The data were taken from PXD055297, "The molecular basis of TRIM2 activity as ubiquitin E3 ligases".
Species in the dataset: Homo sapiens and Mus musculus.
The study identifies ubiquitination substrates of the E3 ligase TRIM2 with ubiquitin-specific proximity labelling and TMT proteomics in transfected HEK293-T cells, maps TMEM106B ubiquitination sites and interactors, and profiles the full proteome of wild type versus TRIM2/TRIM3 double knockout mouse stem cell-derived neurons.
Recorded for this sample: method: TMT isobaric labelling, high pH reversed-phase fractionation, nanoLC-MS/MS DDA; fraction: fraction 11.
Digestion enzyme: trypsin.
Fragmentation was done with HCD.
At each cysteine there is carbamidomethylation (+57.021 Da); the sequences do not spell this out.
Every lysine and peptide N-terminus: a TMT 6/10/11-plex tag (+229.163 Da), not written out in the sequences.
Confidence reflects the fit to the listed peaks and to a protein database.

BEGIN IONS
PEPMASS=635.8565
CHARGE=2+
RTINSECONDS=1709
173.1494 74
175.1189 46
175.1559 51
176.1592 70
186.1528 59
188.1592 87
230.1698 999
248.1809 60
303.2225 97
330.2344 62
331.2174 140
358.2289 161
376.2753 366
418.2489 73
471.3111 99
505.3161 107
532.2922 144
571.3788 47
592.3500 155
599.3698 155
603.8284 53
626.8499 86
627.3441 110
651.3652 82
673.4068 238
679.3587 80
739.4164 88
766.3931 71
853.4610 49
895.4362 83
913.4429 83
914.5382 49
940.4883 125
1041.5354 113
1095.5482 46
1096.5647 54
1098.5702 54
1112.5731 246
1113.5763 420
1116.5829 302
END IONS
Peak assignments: y1 at 376.2753, y2 at 505.3161, y3 at 592.3500, y4 at 739.4164, y5 at 853.4610, y6 at 940.4883, b1 at 331.2174, b2 at 418.2489, b3 at 532.2922, b4 at 679.3587, b5 at 766.3931, b6 at 895.4362, a1 at 303.2225, a4 at 651.3652, precursor-H2O++ at 626.8499, precursor-NH3++ at 627.3441, cleaved tag at 230.1698
Top candidate: TSNFSEK (prob. 99%)
Modifications: only the fixed ones
Formula: C50[13C]8H93N11[15N]2O18
Mass error: +1.1 ppm
Bond coverage: 6 of 6
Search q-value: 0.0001
Protein match: Interferon alpha/beta receptor 1 (Ifnar1, P33896)
Residues: 411-417
Measured neutral mass: 1269.698 Da